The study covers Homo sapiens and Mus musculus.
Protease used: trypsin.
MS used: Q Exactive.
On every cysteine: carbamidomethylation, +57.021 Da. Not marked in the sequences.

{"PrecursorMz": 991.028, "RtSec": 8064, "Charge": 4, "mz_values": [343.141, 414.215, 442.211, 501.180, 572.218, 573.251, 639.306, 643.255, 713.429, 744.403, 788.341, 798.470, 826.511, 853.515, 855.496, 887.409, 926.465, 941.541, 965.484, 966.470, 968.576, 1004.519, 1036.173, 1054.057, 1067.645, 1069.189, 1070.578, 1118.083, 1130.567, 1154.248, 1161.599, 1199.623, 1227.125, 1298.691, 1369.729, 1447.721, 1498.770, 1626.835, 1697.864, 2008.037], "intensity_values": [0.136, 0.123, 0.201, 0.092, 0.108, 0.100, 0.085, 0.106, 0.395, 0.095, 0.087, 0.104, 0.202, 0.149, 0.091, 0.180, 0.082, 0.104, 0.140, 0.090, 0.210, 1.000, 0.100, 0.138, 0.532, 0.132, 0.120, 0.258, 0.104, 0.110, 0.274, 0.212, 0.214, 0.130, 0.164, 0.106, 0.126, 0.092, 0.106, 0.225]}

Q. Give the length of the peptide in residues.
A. Residues: 39.

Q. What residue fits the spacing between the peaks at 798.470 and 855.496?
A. Peak-to-peak difference 57.026; matches glycine (G), residue mass 57.021.

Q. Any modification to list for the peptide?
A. Modifications to report: none.

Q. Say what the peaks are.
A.
y19(2+): 1004.519
b10: 1067.645
y6: 713.429
y23(2+): 1161.599
y22(2+): 1118.083
y19: 2008.037
y24(2+): 1227.125
y10: 1199.623
b9: 968.576
y7: 826.511
int. PMGGV: 442.211
y12: 1369.729
y29(3+): 965.484
y20(2+): 1054.057
int. PMGG: 343.141
y11: 1298.691
y13: 1498.770
y9: 1070.578
y15: 1697.864
y29(2+): 1447.721
y8: 941.541
b7: 798.470
int. PMGGVM: 573.251
y14: 1626.835
b8: 855.496

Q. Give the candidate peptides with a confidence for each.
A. TLKIQDVGLVPMGGVMSGAVPAAAAQEAVEEDIPIAKER
Confidence in the match: near certain, 99%